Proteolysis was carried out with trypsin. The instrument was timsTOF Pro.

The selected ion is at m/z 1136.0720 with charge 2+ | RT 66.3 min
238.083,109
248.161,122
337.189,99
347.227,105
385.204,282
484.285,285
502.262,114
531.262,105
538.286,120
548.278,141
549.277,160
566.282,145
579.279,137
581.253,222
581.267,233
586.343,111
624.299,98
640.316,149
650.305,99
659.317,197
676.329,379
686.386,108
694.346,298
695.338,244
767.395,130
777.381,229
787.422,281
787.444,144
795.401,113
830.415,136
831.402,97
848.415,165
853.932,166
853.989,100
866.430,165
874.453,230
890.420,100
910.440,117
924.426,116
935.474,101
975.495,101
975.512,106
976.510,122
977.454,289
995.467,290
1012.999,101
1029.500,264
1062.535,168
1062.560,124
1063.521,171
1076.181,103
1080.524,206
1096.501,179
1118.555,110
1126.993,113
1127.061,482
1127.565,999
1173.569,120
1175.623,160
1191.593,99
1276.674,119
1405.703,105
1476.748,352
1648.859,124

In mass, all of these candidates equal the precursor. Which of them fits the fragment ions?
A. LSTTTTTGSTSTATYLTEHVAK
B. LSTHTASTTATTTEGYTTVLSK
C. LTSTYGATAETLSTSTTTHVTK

Best fit: C

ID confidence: 99%
Labelled peaks:
248.161	y2
347.227	y3
385.204	b4-H2O
484.285	y4
538.286	a5
548.278	b5-H2O
566.282	b5
676.329	b7-H2O
686.386	y6
694.346	b7
767.395	a8
777.381	b8-H2O
787.422	y7
795.401	b8
848.415	b9-H2O
866.430	b9
874.453	y8
975.512	y9
976.510	y9 iso1
977.454	b10-H2O
995.467	b10
1062.535	y10
1096.501	b11
1127.061	precursor-H2O²⁺
1127.565	precursor-NH3²⁺
1175.623	y11
1191.593	b12-H2O
1276.674	y12
1405.703	y13
1476.748	y14
1648.859	y16